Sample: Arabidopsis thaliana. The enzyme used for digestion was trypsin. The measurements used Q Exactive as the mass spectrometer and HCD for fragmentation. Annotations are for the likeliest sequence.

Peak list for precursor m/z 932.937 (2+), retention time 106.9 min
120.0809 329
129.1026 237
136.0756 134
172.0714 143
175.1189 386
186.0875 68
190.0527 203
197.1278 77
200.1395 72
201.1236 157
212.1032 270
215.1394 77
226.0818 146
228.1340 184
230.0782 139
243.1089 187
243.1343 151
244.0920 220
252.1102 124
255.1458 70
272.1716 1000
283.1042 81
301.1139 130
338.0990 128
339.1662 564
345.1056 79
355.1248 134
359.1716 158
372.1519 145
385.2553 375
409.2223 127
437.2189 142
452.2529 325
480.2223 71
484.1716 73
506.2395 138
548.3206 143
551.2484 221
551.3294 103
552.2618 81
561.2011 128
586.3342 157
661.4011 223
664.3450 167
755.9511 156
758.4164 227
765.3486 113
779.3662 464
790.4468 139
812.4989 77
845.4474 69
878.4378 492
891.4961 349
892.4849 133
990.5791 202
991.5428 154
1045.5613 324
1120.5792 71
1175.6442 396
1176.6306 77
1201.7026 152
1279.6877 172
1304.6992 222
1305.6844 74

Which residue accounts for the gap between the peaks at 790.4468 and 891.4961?
The interval measures 101.0493 and matches threonine (T), residue mass 101.0477.

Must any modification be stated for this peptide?
Yes. Mods: acetylation on the N-terminus and oxidation on M1.

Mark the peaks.
imm. Y (136.0756), y1 (175.1189), b1 (190.0527), y2-NH3 (255.1458), y2 (272.1716), int QNE (372.1519), y3 (385.2553), y4 (548.3206), b4 (561.2011), y5 (661.4011), y6 (790.4468), y7 (891.4961), y8 (990.5791), y10 (1175.6442), y11 (1304.6992)

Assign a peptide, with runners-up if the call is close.
[Acetyl]-M[Oxidation]QNEEGQVTELYIPR (99%)

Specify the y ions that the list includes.
y1, y2, y3, y4, y5, y6, y7, y8, y10 and y11.

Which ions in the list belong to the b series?
b1 and b4.

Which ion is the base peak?
The peak at m/z 272.1716 is assigned to y2, which represents the last 2 residues (PR), charge 1+.

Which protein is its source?
Small ribosomal subunit protein eS21y (RPS21C, Q3E902), residues 1 to 15.